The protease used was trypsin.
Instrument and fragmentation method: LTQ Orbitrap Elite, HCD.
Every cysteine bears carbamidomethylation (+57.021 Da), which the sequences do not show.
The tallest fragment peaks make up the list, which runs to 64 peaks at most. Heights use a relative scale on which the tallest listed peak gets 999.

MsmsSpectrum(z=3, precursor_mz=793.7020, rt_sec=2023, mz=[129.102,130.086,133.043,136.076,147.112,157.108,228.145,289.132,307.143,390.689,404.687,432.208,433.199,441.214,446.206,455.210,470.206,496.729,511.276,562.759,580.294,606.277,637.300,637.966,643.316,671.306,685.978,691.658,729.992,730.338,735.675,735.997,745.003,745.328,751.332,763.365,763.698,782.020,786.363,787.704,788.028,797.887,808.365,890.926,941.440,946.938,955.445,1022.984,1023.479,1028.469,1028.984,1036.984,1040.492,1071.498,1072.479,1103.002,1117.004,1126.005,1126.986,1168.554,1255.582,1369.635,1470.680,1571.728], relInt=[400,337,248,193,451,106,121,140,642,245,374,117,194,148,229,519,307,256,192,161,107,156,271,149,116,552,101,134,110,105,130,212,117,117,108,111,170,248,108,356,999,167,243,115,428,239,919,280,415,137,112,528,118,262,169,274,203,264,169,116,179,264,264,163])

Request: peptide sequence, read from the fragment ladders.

The precursor appears at m/z 793.7020 with charge 3+; its neutral mass is 2378.084 Da.

y series, C-terminal residue first, counted from water plus a proton (19.018):
y1 147.112: +128.094 = K
y2 307.143: +160.031 = C(+57.02)
y3 470.206: +163.063 = Y
y 941.440: +471.234 = a gap, left open
y 1040.492: +99.052 = V
y 1168.554: +128.062 = Q
y 1255.582: +87.028 = S
y 1369.635: +114.053 = N
y 1470.680: +101.045 = T
y 1571.728: +101.048 = T
Delta mass, final y ion to intact peptide (MH+): 807.36 = a gap, left open

b series, N-terminal end first, starting from the mass of a proton (1.007):
b2 228.145: +227.138 = a gap that may be A + R, or L/I + N, or Q + V (this step gives no order)
b4 511.276: +283.131 = a gap that may be P + W (this step gives no order)
b5 671.306: +160.030 = C(+57.02)
b6 808.365: +137.059 = H

The steps fix {227.138}{283.131}CHTTNSQV{471.234}YCK, where a mass stands for residues that they leave open.

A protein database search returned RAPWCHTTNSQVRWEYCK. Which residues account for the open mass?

- RA: calculated 227.138, observed 227.138
- PW: calculated 283.132, observed 283.131
- RWE: calculated 471.223, observed 471.234
Peptide mass: 2378.080 Da (calculated).

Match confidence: secure, 99%
Peak labels:
ion	m/z
y1-H2O	129.102
y1-NH3	130.086
immonium C(cam)	133.043
immonium Y	136.076
y1	147.112
b2	228.145
y2-H2O	289.132
y2	307.143
b6 2+	404.687
b7-H2O 2+	446.206
b7 2+	455.210
y3	470.206
b8-H2O 2+	496.729
b4	511.276
b9 2+	562.759
b10 2+	606.277
a5	643.316
b5	671.306
y12 2+	786.363
precursor-H2O 3+	787.704
precursor-NH3 3+	788.028
b13 2+	797.887
b6	808.365
b14 2+	890.926
y6	941.440
b15-NH3 2+	946.938
b15 2+	955.445
y7-NH3	1023.479
b16-NH3 2+	1028.469
b16 2+	1036.984
y7	1040.492
y17-H2O 2+	1103.002
b17 2+	1117.004
y8	1168.554
y9	1255.582
y10	1369.635
y11	1470.680
y12	1571.728